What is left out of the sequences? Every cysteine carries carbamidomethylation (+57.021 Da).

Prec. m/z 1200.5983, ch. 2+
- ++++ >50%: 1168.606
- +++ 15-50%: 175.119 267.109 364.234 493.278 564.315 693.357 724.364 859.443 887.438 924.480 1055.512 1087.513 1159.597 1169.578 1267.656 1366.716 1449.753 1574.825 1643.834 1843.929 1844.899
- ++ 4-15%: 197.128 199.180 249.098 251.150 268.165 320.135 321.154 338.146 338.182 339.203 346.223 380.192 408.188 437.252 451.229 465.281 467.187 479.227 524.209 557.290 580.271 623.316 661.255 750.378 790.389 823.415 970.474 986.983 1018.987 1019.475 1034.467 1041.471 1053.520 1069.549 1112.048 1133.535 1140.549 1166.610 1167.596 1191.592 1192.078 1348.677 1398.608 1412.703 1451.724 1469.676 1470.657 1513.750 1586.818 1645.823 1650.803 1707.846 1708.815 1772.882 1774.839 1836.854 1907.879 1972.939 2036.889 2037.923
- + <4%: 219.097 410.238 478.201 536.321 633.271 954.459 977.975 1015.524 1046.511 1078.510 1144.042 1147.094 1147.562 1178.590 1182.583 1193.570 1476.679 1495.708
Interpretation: ILHEAEGHM(ox)VTLETVTGEVYR
Posterior probability: 0.99
Alternatives: none close
Mods: oxidation on M9; Molecular formula: C104H166N28O35S; Monoisotopic mass: 2399.1791 Da; Matched intensity: 71%; Bond coverage: 18 of 20; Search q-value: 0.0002; Protein match: Small nuclear ribonucleoprotein Sm D3 (snr-1, Q17348); Protein positions: 10-30; Measured neutral mass: 2399.182 Da
Annotation:
- y1, 175.119
- a2, 199.180
- internal-HE-H2O, 249.098
- internal-LH, 251.150
- internal-HE, 267.109
- internal-HEA-H2O, 320.135
- y2-NH3, 321.154
- internal-HEA, 338.146
- y2, 338.182
- b3-H2O, 346.223
- b3, 364.234
- internal-LHE, 380.192
- y3, 437.252
- internal-LHEA, 451.229
- a4, 465.281
- internal-HEAE, 467.187
- b4, 493.278
- a5, 536.321
- b5, 564.315
- y5, 623.316
- b6, 693.357
- y6, 724.364
- b7, 750.378
- a8, 859.443
- b8, 887.438
- y8, 924.480
- y17++, 954.459
- b9-CH4SO, 970.474
- y18-CH4SO++, 986.983
- y18++, 1018.987
- b9, 1034.467
- y9, 1053.520
- y19-CH4SO++, 1055.512
- b10-CH4SO, 1069.549
- y19-H2O++, 1078.510
- y19++, 1087.513
- b10, 1133.535
- y20++, 1144.042
- y10, 1166.610
- parent-CH4SO++, 1168.606
- parent-H2O++, 1191.592
- parent-NH3++, 1192.078
- y11, 1267.656
- y12, 1366.716
- y13-CH4SO, 1449.753
- y13, 1513.750
- y14-CH4SO, 1586.818
- y15-CH4SO, 1643.834
- y14, 1650.803
- y15, 1707.846
- y16-CH4SO, 1772.882
- y16, 1836.854
- y17-CH4SO, 1843.929

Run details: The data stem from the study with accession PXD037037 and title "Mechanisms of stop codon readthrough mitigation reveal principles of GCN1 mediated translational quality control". Organisms in this study: Caenorhabditis elegans and Homo sapiens. Proteolysis: trypsin. The peptide ions were fragmented by HCD; the mass spectrometer was Q Exactive HF.